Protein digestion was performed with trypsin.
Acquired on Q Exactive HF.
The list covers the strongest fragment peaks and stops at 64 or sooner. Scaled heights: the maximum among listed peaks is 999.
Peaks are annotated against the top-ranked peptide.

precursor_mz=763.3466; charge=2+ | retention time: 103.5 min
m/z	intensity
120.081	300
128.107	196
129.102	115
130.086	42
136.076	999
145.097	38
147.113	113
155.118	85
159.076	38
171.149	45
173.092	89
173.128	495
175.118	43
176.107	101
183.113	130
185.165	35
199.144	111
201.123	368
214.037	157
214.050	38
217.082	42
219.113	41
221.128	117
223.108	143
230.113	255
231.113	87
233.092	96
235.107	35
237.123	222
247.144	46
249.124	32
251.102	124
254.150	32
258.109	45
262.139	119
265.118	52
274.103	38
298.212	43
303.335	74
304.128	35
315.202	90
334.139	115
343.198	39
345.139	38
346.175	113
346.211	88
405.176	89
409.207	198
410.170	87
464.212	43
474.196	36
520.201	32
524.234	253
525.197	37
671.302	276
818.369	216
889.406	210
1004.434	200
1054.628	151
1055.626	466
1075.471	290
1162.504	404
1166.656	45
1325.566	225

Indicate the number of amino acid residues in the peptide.
It contains 13 residues.

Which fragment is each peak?
- 120.081: immonium F
- 129.102: y1-H2O
- 130.086: y1-NH3
- 136.076: immonium Y
- 147.113: y1
- 159.076: int. SA
- 173.128: a2
- 183.113: b2-H2O
- 201.123: b2
- 219.113: int. AF
- 223.108: int. YS-CO
- 233.092: int. YS-H2O
- 237.123: int. TY-CO
- 251.102: int. YS
- 258.109: int. ADA
- 262.139: y2
- 265.118: int. TY
- 274.103: int. SAD
- 334.139: int. DAF
- 345.139: int. SADA
- 346.175: b3-H2O
- 405.176: int. ADAF
- 409.207: y3
- 410.170: int. FFD
- 524.234: y4
- 525.197: int. FDFD
- 671.302: y5
- 818.369: y6
- 889.406: y7
- 1004.434: y8
- 1075.471: y9
- 1162.504: y10
- 1325.566: y11

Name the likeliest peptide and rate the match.
VTYSADAFFDFDK 0.99

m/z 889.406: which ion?
m/z 889.406 corresponds to y7, i.e. the last 7 residues (AFFDFDK), charge 1+.